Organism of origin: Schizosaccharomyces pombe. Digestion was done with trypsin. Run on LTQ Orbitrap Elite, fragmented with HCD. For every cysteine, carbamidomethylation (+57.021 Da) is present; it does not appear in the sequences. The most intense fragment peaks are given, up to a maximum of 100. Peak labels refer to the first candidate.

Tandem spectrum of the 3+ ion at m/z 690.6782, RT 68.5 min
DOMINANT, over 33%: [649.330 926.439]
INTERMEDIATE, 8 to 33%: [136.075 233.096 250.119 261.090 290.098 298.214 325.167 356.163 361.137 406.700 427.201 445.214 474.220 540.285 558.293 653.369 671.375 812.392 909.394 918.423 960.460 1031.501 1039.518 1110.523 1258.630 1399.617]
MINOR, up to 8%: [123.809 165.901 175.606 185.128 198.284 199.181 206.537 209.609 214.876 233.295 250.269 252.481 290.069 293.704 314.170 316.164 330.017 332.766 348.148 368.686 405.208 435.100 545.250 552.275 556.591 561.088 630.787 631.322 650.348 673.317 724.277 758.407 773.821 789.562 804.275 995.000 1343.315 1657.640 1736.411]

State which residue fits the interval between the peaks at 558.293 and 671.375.
With a residue mass of 113.084, leucine or isoleucine (L/I) matches the gap of 113.082.

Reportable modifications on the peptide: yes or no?
No modification to report.

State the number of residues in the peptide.
It has 19 residues.

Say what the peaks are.
y4 at 405.208 | y5 at 552.275 | y6 at 649.330 | y6++ at 325.167 | y7 at 812.392 | y7++ at 406.700 | y8 at 926.439 | y9 at 1039.518 | b2 at 261.090 | b4 at 445.214 | b5 at 558.293 | b6 at 671.375 | b7 at 758.407 | b9 at 960.460 | b10 at 1031.501 | b12 at 1258.630 | y6-H2O at 631.322 | y6-H2O++ at 316.164 | y8-NH3 at 909.394 | b3-H2O at 356.163 | b4-H2O at 427.201 | b5-H2O at 540.285 | b6-H2O at 653.369 | a2 at 233.096 | IA internal at 185.128 | SSD internal at 290.098 | IAL internal at 298.214 | SSDA internal at 361.137 | imm. Y at 136.075

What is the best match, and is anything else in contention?
EMIALISSDAINYPFGNSK
Match confidence: 0.99
Alternatives: -

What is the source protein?
Pre-mRNA-splicing factor cdc5 (cdc5, P39964), residues 563 to 581.